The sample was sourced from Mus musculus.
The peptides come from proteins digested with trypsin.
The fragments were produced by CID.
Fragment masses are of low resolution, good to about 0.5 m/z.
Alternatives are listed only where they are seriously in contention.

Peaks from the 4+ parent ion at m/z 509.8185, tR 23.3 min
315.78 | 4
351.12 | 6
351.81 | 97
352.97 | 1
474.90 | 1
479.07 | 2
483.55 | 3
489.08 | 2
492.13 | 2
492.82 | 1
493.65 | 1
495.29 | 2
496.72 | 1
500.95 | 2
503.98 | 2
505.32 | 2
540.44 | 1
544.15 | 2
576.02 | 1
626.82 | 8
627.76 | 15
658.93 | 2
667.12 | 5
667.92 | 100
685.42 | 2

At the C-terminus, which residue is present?
Lysine (K).

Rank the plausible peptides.
1. (tmt)-K(tmt)DPSASATSK(tmt)K(tmt), 0.99

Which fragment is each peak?
667.92 y9^2+; 351.81 b2^2+; 658.93 y9-H2O^2+

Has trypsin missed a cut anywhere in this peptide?
2: after K1 and K10.